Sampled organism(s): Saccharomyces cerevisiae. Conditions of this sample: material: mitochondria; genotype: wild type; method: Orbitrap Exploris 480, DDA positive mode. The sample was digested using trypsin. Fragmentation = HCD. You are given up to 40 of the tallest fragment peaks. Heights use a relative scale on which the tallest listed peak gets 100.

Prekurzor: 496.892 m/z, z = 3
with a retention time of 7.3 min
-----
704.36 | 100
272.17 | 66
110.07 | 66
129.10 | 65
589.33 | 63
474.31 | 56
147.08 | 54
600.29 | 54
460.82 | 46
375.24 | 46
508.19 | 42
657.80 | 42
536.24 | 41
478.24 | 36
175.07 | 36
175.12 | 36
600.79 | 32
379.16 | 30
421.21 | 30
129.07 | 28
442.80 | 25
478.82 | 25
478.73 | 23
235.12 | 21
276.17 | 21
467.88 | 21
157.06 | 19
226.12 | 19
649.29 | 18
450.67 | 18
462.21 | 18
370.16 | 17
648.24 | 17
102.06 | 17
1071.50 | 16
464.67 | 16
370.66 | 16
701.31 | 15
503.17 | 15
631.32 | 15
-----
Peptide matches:
- SSDKDDHDDVVTR (confidence 99%)
From protein: Succinate dehydrogenase assembly factor 2, mitochondrial (SDH5, Q08230); Taxon: Saccharomyces cerevisiae; Stretches of unproven order: none
Fragment annotation:
* 175.12 = y1 +R
* 276.17 = y2 +T
* 375.24 = y3 +V
* 474.31 = y4 +V
* 589.33 = y5 +D
* 704.36 = y6 +D
* 421.21 = y7^2 +H
* 478.73 = y8^2 +D
* 536.24 = y9^2 +D
* 600.29 = y10^2 +K
* 657.80 = y11^2 +D
* 701.31 = y12^2 +S
* 467.88 = y12^3
* 175.07 = b2 +SS
* 508.19 = b9^2
* 649.29 = y11-NH3^2
* 157.06 = b2-H2O
* 147.08 = a2
* 110.07 = imm. H